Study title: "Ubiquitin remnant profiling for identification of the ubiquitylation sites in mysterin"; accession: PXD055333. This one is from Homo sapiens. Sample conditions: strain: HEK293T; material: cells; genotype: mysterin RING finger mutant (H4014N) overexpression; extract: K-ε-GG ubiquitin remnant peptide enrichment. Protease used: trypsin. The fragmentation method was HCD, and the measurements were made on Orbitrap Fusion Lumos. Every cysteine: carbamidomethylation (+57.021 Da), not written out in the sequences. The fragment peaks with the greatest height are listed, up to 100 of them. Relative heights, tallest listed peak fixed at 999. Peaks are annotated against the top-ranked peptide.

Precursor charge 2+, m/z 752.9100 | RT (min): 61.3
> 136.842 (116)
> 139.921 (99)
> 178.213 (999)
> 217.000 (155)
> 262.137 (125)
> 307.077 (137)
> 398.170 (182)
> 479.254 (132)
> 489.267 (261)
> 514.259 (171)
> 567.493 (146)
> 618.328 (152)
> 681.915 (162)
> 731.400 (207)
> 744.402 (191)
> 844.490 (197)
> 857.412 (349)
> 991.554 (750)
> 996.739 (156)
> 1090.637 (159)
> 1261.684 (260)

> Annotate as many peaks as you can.
* 262.14 = y2 +DK
* 489.27 = y4 +NL
* 731.40 = y5 +K(gg)
* 844.49 = y6 +I
* 991.55 = y7 +F
* 1090.64 = y8 +V
* 1261.68 = y10 +GN
* 514.26 = b6
* 398.17 = b5-17
* 744.40 = precursor-17^2

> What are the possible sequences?
SGVGNVFIK(gg)NLDK (prob. 0.99)